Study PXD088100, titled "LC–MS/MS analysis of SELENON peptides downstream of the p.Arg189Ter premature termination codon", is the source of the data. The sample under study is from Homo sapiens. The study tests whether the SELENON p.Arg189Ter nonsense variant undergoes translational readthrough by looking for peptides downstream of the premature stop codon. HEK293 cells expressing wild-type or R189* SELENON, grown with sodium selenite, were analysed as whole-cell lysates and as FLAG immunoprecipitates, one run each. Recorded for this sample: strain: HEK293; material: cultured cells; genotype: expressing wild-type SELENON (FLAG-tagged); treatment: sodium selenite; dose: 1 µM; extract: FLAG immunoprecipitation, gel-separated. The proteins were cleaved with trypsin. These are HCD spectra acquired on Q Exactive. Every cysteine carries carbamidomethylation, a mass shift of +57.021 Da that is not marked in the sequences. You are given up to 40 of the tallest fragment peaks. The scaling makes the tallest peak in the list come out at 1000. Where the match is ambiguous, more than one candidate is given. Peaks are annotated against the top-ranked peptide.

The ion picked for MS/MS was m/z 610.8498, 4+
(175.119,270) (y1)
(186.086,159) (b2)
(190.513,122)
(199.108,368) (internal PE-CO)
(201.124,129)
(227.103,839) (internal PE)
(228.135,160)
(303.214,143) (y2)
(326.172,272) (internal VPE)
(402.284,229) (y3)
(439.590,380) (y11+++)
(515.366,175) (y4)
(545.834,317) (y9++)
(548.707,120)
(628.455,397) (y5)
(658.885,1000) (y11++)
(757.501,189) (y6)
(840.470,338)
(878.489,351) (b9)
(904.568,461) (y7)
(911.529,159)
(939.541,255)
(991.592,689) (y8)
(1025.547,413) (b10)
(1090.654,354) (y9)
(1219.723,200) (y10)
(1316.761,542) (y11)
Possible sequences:
* NATGPRPALFVPEVSFELLVKR [very strong, 99%]
Modified residues: none; Formula: C113H182N30O30; Calculated mass: 2439.3638 Da; Intensity explained: 86%; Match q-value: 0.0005; Neutral mass: 2439.370 Da; Order not shown by the fragments: N1-A2, T3-L9